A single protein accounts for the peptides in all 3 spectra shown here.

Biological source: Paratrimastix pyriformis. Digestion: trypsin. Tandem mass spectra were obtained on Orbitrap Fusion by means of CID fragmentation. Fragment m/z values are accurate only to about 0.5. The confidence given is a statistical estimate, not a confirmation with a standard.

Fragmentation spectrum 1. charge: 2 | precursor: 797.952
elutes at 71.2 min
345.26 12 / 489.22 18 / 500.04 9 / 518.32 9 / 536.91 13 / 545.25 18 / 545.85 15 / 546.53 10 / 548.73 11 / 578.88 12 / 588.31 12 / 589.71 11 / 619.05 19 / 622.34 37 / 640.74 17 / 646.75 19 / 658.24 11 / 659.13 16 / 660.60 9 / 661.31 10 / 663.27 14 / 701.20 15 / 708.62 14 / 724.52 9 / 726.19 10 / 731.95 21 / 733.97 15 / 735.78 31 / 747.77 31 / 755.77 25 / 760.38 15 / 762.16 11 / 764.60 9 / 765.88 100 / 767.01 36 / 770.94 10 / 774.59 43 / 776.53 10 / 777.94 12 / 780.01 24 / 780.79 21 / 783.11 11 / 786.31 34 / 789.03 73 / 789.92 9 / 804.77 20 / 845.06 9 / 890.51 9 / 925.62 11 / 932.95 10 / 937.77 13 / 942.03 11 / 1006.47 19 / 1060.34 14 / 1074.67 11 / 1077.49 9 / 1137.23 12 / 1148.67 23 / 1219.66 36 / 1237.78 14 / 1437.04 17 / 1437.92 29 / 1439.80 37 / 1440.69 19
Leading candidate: (tmt)-SNNLYNAAAAK(tmt) (confidence 0.99)
Interpreted peaks: 518.32 [y3]; 545.25 [b3]; 658.24 [b4]; 660.60 [y5]; 774.59 [y6]; 789.03 [precursor-H2O++]; 937.77 [y7]; 1006.47 [b7]; 1077.49 [b8]; 1148.67 [b9]; 1219.66 [b10]

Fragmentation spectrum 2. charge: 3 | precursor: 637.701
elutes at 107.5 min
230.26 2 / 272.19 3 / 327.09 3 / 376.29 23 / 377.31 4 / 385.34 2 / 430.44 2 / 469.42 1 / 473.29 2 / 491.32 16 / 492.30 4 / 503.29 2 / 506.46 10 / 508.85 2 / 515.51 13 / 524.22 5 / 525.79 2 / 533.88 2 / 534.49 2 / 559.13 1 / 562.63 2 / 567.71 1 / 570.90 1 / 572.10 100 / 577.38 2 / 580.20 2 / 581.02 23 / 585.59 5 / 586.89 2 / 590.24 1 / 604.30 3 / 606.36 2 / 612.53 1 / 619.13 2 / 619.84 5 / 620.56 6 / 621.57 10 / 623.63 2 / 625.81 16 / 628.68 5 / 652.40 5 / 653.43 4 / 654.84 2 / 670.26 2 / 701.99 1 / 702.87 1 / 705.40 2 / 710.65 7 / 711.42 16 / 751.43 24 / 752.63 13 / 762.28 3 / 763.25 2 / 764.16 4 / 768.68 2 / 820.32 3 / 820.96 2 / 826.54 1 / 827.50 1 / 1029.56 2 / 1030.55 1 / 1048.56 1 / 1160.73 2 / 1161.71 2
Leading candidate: (tmt)-TTATTGPSTIIFDK(tmt) (confidence 0.99)
Interpreted peaks: 376.29 [y1]; 377.31 [y1 M+1]; 430.44 [b7++]; 491.32 [y2]; 492.30 [y2 M+1]; 515.51 [b9-H2O++]; 524.22 [b9++]; 572.10 [b10-H2O++]; 581.02 [b10++]; 604.30 [b4]; 751.43 [y4]; 762.28 [b6]; 763.25 [b6 M+1]; 768.68 [b13++]; 1160.73 [b10]; 1161.71 [b10 M+1]

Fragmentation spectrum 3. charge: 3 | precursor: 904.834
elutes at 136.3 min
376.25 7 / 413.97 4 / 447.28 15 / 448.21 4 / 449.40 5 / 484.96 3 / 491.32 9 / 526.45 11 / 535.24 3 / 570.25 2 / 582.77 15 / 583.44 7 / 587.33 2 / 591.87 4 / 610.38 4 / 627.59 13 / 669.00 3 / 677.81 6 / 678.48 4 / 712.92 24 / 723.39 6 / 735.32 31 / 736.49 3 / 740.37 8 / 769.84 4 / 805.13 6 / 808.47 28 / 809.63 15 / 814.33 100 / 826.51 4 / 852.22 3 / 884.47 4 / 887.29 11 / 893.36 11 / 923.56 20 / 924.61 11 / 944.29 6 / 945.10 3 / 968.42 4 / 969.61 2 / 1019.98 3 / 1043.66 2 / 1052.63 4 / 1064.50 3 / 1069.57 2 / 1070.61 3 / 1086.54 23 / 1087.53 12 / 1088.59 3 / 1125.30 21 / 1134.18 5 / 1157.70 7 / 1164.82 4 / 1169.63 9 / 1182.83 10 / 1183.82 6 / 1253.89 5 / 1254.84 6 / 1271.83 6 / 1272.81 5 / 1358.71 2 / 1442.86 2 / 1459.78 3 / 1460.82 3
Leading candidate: (tmt)-TAPTILAATIATSNAYDPTYAK(tmt) (confidence 0.99)
Interpreted peaks: 376.25 [y1]; 447.28 [y2]; 448.21 [y2 M+1]; 610.38 [y3]; 627.59 [b11++]; 808.47 [y5]; 809.63 [y5 M+1]; 814.33 [b15++]; 826.51 [b6]; 923.56 [y6]; 924.61 [y6 M+1]; 1086.54 [y7]; 1087.53 [y7 M+1]; 1157.70 [y8]; 1182.83 [b10 or y21-H2O++]; 1253.89 [b11]; 1358.71 [y10]; 1459.78 [y11]; 1460.82 [y11 M+1]

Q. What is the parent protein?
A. Outer membrane protein (PAPYR_5865, A0ABQ8UGU1).